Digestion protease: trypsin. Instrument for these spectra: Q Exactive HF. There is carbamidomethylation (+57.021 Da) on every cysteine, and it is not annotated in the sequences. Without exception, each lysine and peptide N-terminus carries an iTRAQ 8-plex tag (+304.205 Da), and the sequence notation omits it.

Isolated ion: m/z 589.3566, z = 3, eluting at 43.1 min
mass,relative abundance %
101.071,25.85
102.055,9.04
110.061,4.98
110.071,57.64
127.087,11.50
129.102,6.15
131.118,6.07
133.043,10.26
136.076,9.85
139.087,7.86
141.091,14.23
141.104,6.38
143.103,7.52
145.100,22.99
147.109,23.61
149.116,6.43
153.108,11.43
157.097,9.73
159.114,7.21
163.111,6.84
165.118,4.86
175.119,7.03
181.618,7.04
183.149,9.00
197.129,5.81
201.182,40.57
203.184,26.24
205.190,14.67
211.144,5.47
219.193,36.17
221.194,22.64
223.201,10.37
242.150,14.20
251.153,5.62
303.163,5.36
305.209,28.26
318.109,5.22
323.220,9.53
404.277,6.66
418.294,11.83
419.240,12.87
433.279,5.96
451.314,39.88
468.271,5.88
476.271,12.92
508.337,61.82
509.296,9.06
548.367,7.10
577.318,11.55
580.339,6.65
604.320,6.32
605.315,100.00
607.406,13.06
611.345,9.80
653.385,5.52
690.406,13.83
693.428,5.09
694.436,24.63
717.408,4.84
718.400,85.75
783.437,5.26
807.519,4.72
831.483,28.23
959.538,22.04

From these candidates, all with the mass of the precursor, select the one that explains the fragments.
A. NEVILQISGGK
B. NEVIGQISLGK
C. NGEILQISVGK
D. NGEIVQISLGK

C, NGEILQISVGK.

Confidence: high, 99%
Labelled peaks: y1 = 451.314, y2 = 508.337, y3 = 607.406, y4 = 694.436, y5 = 807.519, b2 = 476.271, b3 = 605.315, b4 = 718.400, b5 = 831.483, b6 = 959.538, a3 = 577.318, a4 = 690.406, imm(Q) = 101.071, imm(E) = 102.055, tag ion = 305.209